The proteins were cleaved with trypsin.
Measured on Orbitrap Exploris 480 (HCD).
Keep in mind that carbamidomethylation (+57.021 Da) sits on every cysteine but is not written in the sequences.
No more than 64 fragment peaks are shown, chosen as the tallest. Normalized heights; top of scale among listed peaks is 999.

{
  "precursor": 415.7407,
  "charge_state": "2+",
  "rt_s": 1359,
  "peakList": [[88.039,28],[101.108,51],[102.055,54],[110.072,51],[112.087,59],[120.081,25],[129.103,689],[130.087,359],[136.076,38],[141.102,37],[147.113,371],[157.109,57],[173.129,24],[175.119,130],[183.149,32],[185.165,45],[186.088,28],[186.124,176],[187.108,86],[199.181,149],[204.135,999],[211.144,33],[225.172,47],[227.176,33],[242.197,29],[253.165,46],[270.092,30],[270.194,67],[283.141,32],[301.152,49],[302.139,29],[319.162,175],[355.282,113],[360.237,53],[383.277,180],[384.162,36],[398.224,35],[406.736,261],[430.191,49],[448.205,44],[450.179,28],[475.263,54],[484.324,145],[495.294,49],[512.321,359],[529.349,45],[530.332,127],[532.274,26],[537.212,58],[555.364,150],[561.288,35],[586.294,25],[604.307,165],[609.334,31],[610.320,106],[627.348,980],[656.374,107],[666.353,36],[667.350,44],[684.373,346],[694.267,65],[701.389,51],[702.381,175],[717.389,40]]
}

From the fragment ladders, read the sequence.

The precursor at m/z 415.7407 with charge 2+ has a neutral mass of 829.467 Da.

The y series is read from the C-terminus and starts from water plus a proton (19.018):
y1 147.113: +128.095 = K
y2 204.135: +57.022 = G
y3 319.162: +115.027 = D
y4 448.205: +129.043 = E
y5 561.288: +113.083 = L/I
Delta (MH+ - last y): 269.19 = a gap, perhaps L/I + R

b ladder, read from the N-terminal end, beginning with a proton (1.007):
b2 270.194: +269.187 = a gap, perhaps L/I + R
b3 383.277: +113.083 = L/I
b4 512.321: +129.044 = E
b5 627.348: +115.027 = D
b6 684.373: +57.025 = G
Gap between the last b ion and the whole peptide (MH+, less water): 128.09 = K

Together the steps give [269.187 Da]LEDGK, with each open stretch written as its mass. L stands for leucine or isoleucine, which have the same mass.

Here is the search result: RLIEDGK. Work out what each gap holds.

269.187 = RL (calculated 269.185)
Whole peptide: calculated 829.466 Da, measured 829.467.

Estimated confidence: 0.99
Fragment assignments:
y1 147.11
y2 204.14
y3 319.16
y4 448.21
y5 561.29
b2 270.19
b3 383.28
b4 512.32
b5 627.35
b6 684.37
y1-H2O 129.10
y1-NH3 130.09
y2-H2O 186.12
y2-NH3 187.11
y3-H2O 301.15
y3-NH3 302.14
y4-H2O 430.19
b2-NH3 253.17
b4-NH3 495.29
b5-H2O 609.33
b5-NH3 610.32
b6-H2O 666.35
a2 242.20
a3 355.28
a4 484.32
a6 656.37
precursor-H2O++ 406.74
LI-CO internal 199.18
LI internal 227.18
immonium D 88.04
immonium K 101.11
immonium E 102.06
immonium R-NH3 112.09